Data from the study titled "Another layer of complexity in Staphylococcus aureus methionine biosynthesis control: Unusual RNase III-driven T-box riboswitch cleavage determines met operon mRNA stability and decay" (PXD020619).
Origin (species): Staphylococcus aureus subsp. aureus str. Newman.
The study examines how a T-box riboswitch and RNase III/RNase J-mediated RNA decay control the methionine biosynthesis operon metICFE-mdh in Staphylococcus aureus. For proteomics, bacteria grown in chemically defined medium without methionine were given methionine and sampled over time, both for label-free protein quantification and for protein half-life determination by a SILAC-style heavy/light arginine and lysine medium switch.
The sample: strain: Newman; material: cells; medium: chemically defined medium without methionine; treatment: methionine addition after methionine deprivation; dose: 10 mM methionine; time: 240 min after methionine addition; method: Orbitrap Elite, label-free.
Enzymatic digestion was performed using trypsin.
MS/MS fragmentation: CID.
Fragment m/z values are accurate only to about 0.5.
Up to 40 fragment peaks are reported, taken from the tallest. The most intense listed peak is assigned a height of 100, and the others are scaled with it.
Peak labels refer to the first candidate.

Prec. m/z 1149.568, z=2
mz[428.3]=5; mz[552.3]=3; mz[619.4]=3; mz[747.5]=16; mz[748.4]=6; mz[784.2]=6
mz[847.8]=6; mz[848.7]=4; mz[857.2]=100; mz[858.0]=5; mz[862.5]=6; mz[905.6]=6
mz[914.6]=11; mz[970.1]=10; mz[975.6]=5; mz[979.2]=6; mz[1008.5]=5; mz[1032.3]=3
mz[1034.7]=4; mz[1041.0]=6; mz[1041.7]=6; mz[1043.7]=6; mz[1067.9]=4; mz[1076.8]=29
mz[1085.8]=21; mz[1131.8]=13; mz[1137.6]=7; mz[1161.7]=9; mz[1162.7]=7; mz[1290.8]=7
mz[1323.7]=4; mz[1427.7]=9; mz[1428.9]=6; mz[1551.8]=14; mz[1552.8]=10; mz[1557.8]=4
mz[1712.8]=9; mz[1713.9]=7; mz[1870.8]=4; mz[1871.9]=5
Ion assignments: 428.3 y_4, 747.5 y_6, 748.4 y_6 13C, 857.2 y_15 2+, 862.5 y_7, 905.6 y_16-H2O 2+, 914.6 y_16 2+, 970.1 y_17-H2O 2+, 975.6 y_8, 979.2 y_17 2+, 1008.5 b_9, 1034.7 y_18-H2O 2+, 1041.0 b_18 2+, 1043.7 y_18 2+, 1076.8 b_19 2+, 1137.6 b_10, 1161.7 y_10, 1162.7 y_10 13C, 1290.8 y_11, 1323.7 b_12, 1427.7 y_12, 1428.9 y_12 13C, 1551.8 b_14, 1552.8 b_14 13C, 1712.8 y_15, 1713.9 y_15 13C, 1870.8 b_16
Ranked matches:
  LVEEN[Deamidated]GVEHEGELDRYPLAK, probability 95%
Molecular formula: C100H156N26O36
Bond coverage: 13 of 19
Protein: DNA-directed RNA polymerase subunit beta (rpoB, A6QEJ4)
Location: 694-713